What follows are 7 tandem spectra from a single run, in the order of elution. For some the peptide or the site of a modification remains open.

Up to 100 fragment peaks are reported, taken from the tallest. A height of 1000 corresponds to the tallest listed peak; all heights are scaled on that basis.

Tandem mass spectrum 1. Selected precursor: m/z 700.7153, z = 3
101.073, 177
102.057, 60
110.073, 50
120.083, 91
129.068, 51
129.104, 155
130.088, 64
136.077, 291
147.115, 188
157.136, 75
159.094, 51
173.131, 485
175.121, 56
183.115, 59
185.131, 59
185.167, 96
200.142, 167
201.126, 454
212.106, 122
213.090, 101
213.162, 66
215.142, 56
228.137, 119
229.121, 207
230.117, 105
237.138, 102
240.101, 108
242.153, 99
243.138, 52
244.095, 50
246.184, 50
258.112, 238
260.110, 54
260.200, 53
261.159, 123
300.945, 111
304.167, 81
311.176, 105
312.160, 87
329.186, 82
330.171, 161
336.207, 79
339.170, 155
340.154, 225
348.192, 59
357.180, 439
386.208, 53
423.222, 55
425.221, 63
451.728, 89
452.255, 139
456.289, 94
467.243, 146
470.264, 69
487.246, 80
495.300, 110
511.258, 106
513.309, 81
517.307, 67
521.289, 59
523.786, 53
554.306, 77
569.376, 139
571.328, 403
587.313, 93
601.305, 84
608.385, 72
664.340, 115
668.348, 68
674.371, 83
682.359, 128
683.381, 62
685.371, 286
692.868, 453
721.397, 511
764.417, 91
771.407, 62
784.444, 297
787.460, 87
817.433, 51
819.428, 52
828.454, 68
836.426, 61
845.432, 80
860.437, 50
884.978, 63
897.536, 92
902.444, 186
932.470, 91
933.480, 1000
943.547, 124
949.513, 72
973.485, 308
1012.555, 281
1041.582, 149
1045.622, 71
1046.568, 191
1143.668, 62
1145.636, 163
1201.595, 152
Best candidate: VHVTTSGYGAIDIVNPNVNK selected as M+2
ID confidence: very strong
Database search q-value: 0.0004
Observed mass: 2099.124 Da (M+2 peak)
Peaks accounted for: 110.073 -> Imm-H | 129.104 -> y1-H2O | 130.088 -> y1-NH3 | 136.077 -> Imm-Y | 147.115 -> y1 | 237.138 -> b2 | 242.153 -> GAI internal | 261.159 -> y2 | 304.167 -> b6-H2O²⁺ | 311.176 -> VNP internal | 336.207 -> b3 | 357.180 -> GAID internal | 425.221 -> VNPN internal | 451.728 -> b9²⁺ | 487.246 -> b10²⁺ | 554.306 -> y5-NH3 | 571.328 -> y5 | 601.305 -> b12²⁺ | 668.348 -> y6-NH3 | 682.359 -> b7 | 685.371 -> y6 | 784.444 -> y7 | 817.433 -> a8 | 845.432 -> b8 | 902.444 -> b9 | 973.485 -> b10 | 1012.555 -> y9 | 1201.595 -> b12

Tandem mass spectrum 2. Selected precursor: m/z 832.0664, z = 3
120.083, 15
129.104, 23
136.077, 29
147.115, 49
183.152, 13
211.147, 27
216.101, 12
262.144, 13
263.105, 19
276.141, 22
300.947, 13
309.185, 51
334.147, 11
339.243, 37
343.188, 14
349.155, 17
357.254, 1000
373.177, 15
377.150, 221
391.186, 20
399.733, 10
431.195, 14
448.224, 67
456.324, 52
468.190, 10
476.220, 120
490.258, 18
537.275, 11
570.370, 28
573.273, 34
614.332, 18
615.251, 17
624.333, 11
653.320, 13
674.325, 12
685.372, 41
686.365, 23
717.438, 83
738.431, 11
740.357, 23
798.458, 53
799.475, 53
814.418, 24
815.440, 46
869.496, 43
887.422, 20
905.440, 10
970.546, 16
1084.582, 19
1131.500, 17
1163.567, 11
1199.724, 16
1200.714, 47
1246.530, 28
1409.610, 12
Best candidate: RVQTEALATNYDDEFSYVEDK selected as M+1
ID confidence: very strong
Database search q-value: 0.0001
Observed mass: 2493.177 Da (M+1 peak)
Peaks accounted for: 120.083 -> Imm-F | 129.104 -> y1-H2O | 136.077 -> Imm-Y | 147.115 -> y1 | 262.144 -> y2 | 343.188 -> b6²⁺ | 373.177 -> y3-H2O | 391.186 -> y3 | 399.733 -> b7²⁺ | 490.258 -> y4 | 614.332 -> b5 | 615.251 -> y10-NH3²⁺ | 624.333 -> b11²⁺ | 653.320 -> y5 | 685.372 -> b6 | 740.357 -> y6 | 798.458 -> b7 | 869.496 -> b8 | 887.422 -> y7 | 970.546 -> b9 | 1084.582 -> b10 | 1131.500 -> y9 | 1246.530 -> y10

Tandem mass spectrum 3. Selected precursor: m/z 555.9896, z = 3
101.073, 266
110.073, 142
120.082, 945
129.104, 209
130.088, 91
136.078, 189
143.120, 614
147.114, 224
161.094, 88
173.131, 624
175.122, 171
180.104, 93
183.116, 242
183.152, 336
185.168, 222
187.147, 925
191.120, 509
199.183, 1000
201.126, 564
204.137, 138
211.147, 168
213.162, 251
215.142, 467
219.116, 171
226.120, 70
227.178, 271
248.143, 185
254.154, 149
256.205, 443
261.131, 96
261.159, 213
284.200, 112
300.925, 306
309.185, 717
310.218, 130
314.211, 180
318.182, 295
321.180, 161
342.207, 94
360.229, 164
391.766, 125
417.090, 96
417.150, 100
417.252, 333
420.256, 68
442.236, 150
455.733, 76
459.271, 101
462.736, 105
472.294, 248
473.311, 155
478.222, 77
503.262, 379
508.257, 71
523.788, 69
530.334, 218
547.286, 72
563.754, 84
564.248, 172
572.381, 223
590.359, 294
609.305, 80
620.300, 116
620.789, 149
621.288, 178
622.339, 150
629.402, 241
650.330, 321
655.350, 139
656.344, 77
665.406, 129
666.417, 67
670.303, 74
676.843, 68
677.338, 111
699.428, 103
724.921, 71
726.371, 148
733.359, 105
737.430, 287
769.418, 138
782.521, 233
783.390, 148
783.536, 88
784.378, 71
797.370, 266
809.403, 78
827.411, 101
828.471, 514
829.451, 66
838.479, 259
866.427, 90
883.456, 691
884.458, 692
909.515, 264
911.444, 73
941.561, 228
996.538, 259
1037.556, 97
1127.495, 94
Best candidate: AFEQH[Carbamidomethyl]LTPIVIVNK
ID confidence: weak
Not ruled out: AFE[Carbamidomethyl]QHLTPIVIVNK, very weak; [Carbamidomethyl]-AFEQHLTPIVIVNK, very weak
The fragments leave the site open.
Observed mass: 1664.947 Da
Peaks accounted for for the first candidate: 101.073 -> Imm-Q | 110.073 -> Imm-H | 120.082 -> Imm-F | 129.104 -> y1-H2O | 130.088 -> y1-NH3 | 147.114 -> y1 | 191.120 -> a2 | 219.116 -> b2 | 261.159 -> y2 | 360.229 -> y3 | 391.766 -> y7²⁺ | 473.311 -> y4 | 572.381 -> y5 | 670.303 -> b5 | 782.521 -> y7 | 783.390 -> b6 | 866.427 -> b7-H2O

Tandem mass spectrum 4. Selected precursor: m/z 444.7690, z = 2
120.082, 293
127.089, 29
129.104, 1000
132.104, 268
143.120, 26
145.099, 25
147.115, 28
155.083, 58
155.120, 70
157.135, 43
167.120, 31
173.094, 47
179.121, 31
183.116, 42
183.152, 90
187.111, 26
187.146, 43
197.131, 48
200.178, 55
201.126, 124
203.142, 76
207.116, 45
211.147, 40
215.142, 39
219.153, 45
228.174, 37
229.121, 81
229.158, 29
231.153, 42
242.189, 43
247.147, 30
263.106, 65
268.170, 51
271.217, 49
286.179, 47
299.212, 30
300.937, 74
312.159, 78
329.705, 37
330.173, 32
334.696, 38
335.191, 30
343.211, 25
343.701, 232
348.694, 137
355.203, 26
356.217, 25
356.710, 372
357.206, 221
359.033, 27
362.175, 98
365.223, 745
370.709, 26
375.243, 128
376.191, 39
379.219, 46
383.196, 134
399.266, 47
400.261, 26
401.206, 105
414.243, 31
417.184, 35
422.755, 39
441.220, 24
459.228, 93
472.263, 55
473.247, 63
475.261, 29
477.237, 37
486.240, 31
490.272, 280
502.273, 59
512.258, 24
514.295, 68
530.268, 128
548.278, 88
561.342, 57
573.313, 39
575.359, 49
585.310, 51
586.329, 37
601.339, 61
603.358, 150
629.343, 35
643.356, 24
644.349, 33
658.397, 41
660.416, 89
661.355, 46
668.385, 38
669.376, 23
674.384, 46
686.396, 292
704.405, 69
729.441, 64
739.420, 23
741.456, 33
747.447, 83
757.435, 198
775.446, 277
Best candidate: KVFDLT[Dehydrated]AL
ID confidence: strong
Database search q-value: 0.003
Observed mass: 887.523 Da
Peaks accounted for: 120.082 -> Imm-F | 132.104 -> y1 | 200.178 -> a2 | 203.142 -> y2 | 211.147 -> b2-NH3 | 228.174 -> b2 | 268.170 -> y3-H2O | 286.179 -> y3 | 312.159 -> DLT[Dehydrated] internal | 334.696 -> b6-H2O²⁺ | 335.191 -> b6-NH3²⁺ | 343.701 -> b6²⁺ | 362.175 -> VFD internal | 370.709 -> b7-NH3²⁺ | 375.243 -> b3 | 376.191 -> FDL internal | 379.219 -> b7²⁺ | 383.196 -> DLT[Dehydrated]A internal | 399.266 -> y4 | 459.228 -> FDLT[Dehydrated] internal | 472.263 -> b4-H2O | 473.247 -> b4-NH3 | 475.261 -> VFDL internal | 490.272 -> b4 | 514.295 -> y5 | 575.359 -> a5 | 586.329 -> b5-NH3 | 603.358 -> b5 | 643.356 -> y6-H2O | 658.397 -> a6 | 668.385 -> b6-H2O | 686.396 -> b6 | 729.441 -> a7 | 739.420 -> b7-H2O | 757.435 -> b7

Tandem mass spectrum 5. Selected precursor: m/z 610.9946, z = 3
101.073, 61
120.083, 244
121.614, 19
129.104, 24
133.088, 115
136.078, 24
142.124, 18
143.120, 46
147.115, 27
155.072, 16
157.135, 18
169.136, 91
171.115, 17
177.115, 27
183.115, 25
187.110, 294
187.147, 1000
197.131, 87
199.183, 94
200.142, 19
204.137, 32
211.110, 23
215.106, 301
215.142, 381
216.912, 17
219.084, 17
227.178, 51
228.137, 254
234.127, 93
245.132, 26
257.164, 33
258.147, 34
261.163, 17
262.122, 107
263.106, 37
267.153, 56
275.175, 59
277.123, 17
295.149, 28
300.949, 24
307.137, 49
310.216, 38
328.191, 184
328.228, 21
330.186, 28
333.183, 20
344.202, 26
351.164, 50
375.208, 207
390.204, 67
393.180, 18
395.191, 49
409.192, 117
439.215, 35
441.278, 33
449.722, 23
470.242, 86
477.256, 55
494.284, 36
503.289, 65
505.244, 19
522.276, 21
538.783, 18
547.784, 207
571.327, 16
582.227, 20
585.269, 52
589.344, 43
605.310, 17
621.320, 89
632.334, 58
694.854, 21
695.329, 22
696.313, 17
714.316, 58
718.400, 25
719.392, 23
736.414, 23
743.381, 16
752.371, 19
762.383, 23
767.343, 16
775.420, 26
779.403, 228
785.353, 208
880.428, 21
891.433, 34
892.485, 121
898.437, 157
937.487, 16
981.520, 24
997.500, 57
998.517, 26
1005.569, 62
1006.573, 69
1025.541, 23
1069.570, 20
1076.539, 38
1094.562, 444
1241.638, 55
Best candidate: TLLNFFPVIAEDHEGK selected as M+1
ID confidence: very strong
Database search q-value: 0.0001
Observed mass: 1829.962 Da (M+1 peak)
Peaks accounted for: 120.083 -> Imm-F | 129.104 -> y1-H2O | 147.115 -> y1 | 187.110 -> y2-NH3 | 187.147 -> a2 | 197.131 -> b2-H2O | 199.183 -> LL-CO internal | 200.142 -> LN-CO internal | 204.137 -> y2 | 215.142 -> b2 | 227.178 -> LL internal | 228.137 -> LN internal | 234.127 -> NF-CO internal | 245.132 -> FP internal | 262.122 -> NF internal | 267.153 -> FF-CO internal | 295.149 -> FF internal | 310.216 -> b3-H2O | 328.228 -> b3 | 333.183 -> y3 | 344.202 -> FPV internal | 375.208 -> LNF internal | 393.180 -> y7²⁺ | 409.192 -> NFF internal | 449.722 -> y8²⁺ | 470.242 -> y4 | 522.276 -> LNFF internal | 538.783 -> y10-H2O²⁺ | 547.784 -> y10²⁺ | 571.327 -> b5-H2O | 585.269 -> y5 | 589.344 -> b5 | 621.320 -> y11²⁺ | 694.854 -> y12²⁺ | 714.316 -> y6 | 718.400 -> b6-H2O | 719.392 -> b6-NH3 | 736.414 -> b6 | 767.343 -> y7-H2O | 785.353 -> y7 | 880.428 -> y8-H2O | 898.437 -> y8 | 997.500 -> y9 | 1076.539 -> y10-H2O | 1094.562 -> y10 | 1241.638 -> y11

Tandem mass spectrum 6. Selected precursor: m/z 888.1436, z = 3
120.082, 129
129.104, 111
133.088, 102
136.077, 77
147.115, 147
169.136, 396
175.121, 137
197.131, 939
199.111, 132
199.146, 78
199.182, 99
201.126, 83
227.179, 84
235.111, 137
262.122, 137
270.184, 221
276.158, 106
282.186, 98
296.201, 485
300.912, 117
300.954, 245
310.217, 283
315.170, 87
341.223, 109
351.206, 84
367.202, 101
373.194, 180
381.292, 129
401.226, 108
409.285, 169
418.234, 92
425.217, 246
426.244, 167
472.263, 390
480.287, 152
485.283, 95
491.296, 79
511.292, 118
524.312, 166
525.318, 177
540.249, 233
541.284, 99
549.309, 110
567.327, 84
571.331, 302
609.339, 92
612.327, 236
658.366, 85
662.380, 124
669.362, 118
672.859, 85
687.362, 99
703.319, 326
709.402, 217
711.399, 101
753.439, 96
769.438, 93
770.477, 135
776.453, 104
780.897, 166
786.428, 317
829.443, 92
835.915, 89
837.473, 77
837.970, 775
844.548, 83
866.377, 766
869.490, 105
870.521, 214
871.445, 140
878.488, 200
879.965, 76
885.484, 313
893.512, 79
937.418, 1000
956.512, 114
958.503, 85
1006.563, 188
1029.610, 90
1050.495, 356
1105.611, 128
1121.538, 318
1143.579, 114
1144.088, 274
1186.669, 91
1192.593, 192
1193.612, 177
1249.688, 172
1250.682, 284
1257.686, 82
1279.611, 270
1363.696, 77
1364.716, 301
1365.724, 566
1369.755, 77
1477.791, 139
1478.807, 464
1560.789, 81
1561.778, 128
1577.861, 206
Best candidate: VVAMAVSAGVP[Oxidation]TPALSAAIAYYDSYR selected as M+3
ID confidence: strong
Observed mass: 2661.409 Da (M+3 peak)
Peaks accounted for: 136.077 -> Imm-Y | 175.121 -> y1 | 199.146 -> b2 | 270.184 -> b3 | 282.186 -> PAL internal | 315.170 -> VSAG internal | 373.194 -> VAMA internal | 401.226 -> b4 | 425.217 -> y3 | 472.263 -> b5 | 511.292 -> PALSAA internal | 540.249 -> y4 | 571.331 -> b6 | 658.366 -> b7 | 703.319 -> y5 | 711.399 -> b8-H2O | 780.897 -> y14²⁺ | 786.428 -> b9 | 866.377 -> y6 | 937.418 -> y7 | 1050.495 -> y8 | 1121.538 -> y9 | 1249.688 -> b14-H2O | 1250.682 -> b14-H2O+i | 1279.611 -> y11 | 1560.789 -> y14

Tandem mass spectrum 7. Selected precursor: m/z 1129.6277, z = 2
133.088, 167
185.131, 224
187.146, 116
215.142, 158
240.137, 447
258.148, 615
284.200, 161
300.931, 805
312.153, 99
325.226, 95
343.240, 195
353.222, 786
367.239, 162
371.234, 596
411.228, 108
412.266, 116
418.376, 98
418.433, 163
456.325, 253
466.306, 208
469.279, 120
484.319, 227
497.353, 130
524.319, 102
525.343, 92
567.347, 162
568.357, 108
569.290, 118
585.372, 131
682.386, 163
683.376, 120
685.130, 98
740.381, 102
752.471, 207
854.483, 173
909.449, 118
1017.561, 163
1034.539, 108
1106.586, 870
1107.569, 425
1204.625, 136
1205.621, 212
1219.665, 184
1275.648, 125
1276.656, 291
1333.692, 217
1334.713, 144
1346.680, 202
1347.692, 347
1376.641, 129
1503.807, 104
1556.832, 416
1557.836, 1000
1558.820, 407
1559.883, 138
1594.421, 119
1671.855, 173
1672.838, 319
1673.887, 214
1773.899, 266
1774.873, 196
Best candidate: GVTILTDPIAASTYLTDLYTK selected as M+2
ID confidence: very strong
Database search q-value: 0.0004
Observed mass: 2257.241 Da (M+2 peak)
Peaks accounted for: 240.137 -> b3-H2O | 258.148 -> b3 | 343.240 -> a4 | 353.222 -> b4-H2O | 371.234 -> b4 | 411.228 -> y3 | 456.325 -> a5 | 466.306 -> b5-H2O | 484.319 -> b5 | 524.319 -> y4 | 567.347 -> b6-H2O | 585.372 -> b6 | 682.386 -> b7-H2O | 740.381 -> y6 | 1204.625 -> y10 | 1205.621 -> y10+i | 1275.648 -> y11 | 1276.656 -> y11+i | 1346.680 -> y12 | 1347.692 -> y12+i | 1556.832 -> y14 | 1557.836 -> y14+i | 1671.855 -> y15

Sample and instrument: Conditions of this sample: material: bacterial cells; medium: meat simulation medium; time: exponential growth phase. Protein digestion was performed with trypsin. Measured on Q Exactive HF-X (HCD).